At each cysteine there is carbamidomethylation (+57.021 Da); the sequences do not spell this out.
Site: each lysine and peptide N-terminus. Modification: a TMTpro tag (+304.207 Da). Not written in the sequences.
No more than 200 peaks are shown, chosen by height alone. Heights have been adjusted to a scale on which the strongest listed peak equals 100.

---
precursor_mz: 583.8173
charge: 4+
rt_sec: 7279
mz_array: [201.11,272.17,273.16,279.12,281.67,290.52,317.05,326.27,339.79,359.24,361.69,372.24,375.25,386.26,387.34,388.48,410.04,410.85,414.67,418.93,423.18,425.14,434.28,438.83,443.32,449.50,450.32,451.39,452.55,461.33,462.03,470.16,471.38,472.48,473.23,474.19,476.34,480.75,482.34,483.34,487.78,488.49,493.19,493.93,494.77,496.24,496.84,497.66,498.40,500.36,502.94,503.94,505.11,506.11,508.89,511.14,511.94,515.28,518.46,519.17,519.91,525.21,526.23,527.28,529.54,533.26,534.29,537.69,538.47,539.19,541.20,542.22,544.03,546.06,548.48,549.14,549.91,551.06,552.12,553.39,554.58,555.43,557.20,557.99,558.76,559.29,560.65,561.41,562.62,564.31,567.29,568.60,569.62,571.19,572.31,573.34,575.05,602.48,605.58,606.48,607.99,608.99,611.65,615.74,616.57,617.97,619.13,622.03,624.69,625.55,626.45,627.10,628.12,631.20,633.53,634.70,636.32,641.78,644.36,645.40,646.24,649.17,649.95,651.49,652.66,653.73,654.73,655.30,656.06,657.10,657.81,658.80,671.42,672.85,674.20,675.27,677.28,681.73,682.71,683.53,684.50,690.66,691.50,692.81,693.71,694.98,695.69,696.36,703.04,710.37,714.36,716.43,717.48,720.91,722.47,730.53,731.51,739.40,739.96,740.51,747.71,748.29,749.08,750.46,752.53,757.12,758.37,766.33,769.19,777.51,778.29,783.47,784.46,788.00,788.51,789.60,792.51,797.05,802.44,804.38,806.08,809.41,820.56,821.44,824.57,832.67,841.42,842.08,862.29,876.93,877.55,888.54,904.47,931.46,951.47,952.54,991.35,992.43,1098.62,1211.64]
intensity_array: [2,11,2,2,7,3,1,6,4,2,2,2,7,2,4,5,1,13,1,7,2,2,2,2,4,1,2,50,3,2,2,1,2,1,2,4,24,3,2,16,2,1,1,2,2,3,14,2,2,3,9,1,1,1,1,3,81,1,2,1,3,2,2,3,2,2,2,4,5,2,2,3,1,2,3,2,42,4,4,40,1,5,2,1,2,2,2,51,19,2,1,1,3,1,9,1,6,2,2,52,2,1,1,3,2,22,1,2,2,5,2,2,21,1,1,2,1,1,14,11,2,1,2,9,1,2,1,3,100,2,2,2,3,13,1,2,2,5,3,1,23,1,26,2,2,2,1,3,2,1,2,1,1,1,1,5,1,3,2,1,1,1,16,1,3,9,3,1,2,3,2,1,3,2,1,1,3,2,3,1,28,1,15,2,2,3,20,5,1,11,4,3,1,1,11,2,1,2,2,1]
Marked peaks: 451.39 (y1+), 651.49 (y3+), 483.34 (y7++), 511.94 (y8++), 561.41 (y9++), 617.97 (y10++), 691.50 (y11++), 757.12 (y12++), 820.56 (b5+), 410.85 (b5++), 951.47 (b6+), 476.34 (b6++), 549.91 (b7++), 606.48 (b8++), 656.06 (b9++), 684.50 (b10++), 749.08 (b11++), 806.08 (b13++), 841.42 (b14++), 502.94 (y8-H2O++), 553.39 (a2+), 876.93 (b15++ or y15++), 452.55 (y1+ M+1), 652.66 (y3+ M+1), 821.44 (b5+ M+1), 952.54 (b6+ M+1)
Putative peptide: EFPAAMFLVGEGGAAEK
Certainty: 0.99
Modified residues: only the fixed ones
Chemical formula: C94[13C]14H168N20[15N]4O30S
Calculated monoisotopic mass: 2331.2430 Da
Bonds covered: 10 of 16
Protein: Tubby-related protein 1 (Tulp1, Q9Z273)
Residues: 213-229
Measured neutral mass: 2331.240 Da
Residues the ladder does not order: E1-A5, A15-E16

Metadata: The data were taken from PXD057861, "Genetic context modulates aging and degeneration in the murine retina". Taxon: Mus musculus. Half retinas extracted in methanol:acetonitrile:water, protein pellets resolubilized, reduced, alkylated, trypsin digested, C18 cleaned, TMTpro 16-plex labelled with pooled carrier; nanoLC 180 min on Orbitrap Eclipse with FAIMS, SPS MS3 real-time search, positive mode. Conditions of this sample: material: retina; mixed conditions: nine mouse strains at 4, 12 and 18 months, both sexes, plus pooled carrier channel. Digested with trypsin. The instrument was Orbitrap Eclipse, and the fragmentation method was CID. Fragment m/z values are accurate only to about 0.5.